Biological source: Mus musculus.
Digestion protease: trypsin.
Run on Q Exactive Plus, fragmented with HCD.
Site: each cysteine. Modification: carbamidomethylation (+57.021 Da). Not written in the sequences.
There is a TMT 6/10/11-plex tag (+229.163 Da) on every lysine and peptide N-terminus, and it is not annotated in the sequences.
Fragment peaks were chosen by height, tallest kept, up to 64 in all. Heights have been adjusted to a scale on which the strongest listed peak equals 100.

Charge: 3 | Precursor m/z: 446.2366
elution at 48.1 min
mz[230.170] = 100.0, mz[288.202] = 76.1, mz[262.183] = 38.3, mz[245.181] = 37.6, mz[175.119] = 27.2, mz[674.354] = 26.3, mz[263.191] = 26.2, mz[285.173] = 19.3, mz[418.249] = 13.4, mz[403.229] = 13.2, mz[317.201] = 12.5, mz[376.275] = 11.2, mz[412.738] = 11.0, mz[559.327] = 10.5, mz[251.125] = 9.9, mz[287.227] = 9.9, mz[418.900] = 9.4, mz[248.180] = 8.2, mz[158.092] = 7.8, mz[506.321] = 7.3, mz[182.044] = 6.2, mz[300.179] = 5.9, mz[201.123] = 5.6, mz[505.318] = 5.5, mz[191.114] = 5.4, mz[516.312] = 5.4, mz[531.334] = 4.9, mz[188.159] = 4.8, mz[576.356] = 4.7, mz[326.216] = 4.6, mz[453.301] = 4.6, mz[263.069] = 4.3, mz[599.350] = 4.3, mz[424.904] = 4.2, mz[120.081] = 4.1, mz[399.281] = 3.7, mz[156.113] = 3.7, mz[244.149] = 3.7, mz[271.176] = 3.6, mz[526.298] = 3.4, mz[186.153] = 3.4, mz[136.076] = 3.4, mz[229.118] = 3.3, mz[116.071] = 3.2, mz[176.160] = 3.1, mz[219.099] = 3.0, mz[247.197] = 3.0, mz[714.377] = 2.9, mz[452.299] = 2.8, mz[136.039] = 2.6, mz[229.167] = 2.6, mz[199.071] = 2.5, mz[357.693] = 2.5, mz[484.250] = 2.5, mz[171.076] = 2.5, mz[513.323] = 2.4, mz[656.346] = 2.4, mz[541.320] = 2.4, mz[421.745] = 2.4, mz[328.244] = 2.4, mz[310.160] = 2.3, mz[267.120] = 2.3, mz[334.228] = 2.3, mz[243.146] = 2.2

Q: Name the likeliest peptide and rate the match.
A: SELDM[Oxidation]LDIR (99%)

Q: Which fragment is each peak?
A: {"y1 +R": 175.119, "y2 +I": 288.202, "y3 +D": 403.229, "y4 +L": 516.312, "b1 +S": 317.201, "b3 +EL": 559.327, "b4 +D": 674.354, "y1-NH3": 158.092, "y2-NH3": 271.176, "y5-CH4SO": 599.350, "y6-CH4SO": 714.377, "b3-H2O": 541.320, "b4-H2O": 656.346, "a2": 418.249, "a3": 531.334, "precursor-CH4SO^3+": 424.904, "whole tag": 230.170}

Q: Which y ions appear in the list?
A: y1, y2, y3 and y4.

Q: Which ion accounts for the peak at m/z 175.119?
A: The ion y1 accounts for m/z 175.119: the last residue (R), charge 1+.

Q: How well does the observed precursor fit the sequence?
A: The m/z calculates to 446.2375, so the error is -2.0 ppm.